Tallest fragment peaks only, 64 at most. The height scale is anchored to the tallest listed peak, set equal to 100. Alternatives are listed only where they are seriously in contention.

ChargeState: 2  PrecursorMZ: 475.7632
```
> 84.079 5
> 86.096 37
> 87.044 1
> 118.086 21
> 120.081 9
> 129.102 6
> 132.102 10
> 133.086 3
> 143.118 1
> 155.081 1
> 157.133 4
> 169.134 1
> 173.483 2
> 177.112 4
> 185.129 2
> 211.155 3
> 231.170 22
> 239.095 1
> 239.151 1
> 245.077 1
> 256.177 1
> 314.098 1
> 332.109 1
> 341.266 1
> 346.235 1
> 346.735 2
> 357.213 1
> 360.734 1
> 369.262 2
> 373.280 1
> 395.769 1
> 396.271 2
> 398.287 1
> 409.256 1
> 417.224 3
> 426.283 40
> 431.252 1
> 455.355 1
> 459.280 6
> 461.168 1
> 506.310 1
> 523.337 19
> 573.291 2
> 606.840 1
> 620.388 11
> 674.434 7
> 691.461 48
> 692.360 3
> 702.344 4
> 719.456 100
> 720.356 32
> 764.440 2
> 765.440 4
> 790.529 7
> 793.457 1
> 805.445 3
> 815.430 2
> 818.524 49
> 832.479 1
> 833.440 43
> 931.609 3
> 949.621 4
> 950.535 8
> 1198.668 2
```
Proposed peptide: KLDESFLV
How sure: 95%
Chemical formula: C44H71N9O14
Monoisotopic mass: 949.5120 Da
Mass error: -0.2 ppm
Explained intensity: 33%
Bond coverage: 4 of 7
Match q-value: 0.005
From protein: Hexokinase-2 (HK2, P52789)
Species: Homo sapiens
Precursor neutral mass: 949.512 Da
Annotation: 833.44 b_7; 86.10 immonium L/I; 720.36 b_6; 231.17 y_2; 118.09 y_1; 120.08 immonium F; 702.34 b_6-H2O; 417.22 b_7++; 692.36 a_6; 805.45 a_7; 573.29 b_5; 815.43 b_7-H2O; 314.10 internal DES-H2O; 357.21 b_3; 332.11 internal DES
Likely also present: RVIGPPVVL, 2+, precursor 475.31. Ions: 132.10 y_1; 256.18 b_2; 369.26 b_3; 426.28 b_4; 523.34 b_5; 620.39 b_6; 719.46 b_7; 818.52 b_8

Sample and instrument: Species sampled: Homo sapiens. Experimental condition: run type: fraction series; strain: SK-N-MC expressing HLA-A*02:01; material: cells; health: Ewing sarcoma; treatment: untreated; extract: HLA class I peptides (bb7.2 immunoprecipitation); fraction: 5. Note that the peptides were measured with no protease digestion. MS used: Orbitrap Fusion.